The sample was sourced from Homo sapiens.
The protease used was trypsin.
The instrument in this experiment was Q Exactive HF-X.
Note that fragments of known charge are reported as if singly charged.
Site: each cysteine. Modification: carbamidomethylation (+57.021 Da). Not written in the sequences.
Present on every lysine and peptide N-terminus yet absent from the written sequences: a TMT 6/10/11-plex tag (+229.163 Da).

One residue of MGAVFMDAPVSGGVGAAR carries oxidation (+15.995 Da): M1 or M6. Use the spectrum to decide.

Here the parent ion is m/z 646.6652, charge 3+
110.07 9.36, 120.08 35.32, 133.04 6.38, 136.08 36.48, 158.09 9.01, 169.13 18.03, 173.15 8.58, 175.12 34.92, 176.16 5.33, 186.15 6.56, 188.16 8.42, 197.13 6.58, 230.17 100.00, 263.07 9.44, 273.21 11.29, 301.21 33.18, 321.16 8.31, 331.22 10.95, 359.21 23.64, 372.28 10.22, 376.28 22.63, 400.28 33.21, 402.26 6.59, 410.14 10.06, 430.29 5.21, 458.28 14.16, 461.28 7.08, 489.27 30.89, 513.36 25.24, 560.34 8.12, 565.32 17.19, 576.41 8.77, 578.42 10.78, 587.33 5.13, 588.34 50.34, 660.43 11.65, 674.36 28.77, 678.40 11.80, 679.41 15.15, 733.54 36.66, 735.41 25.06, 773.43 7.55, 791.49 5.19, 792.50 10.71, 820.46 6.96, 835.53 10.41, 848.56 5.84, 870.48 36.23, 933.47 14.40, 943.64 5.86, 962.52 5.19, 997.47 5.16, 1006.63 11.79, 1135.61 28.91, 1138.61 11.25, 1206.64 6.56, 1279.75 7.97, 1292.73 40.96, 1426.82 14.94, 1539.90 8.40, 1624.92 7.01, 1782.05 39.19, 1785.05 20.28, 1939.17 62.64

For b3 at 489.27, b4 at 588.34 and b5 at 735.41, M6 gives a match and placement on M1 gives none. Assigned site M6: MGAVFM[+15.9949]DAPVSGGVGAAR.

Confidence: 99%
Fragment matches:
230.17 → tag ion
588.34 → b4
870.48 → y10
120.08 → imm. F
175.12 → y1
489.27 → b3
674.36 → y8
735.41 → b5
933.47 → b7-CH4SO
410.14 → int FM[+15.9949]D
158.09 → y1-NH3
560.34 → a4
773.43 → y9
461.28 → a3
997.47 → b7
587.33 → y7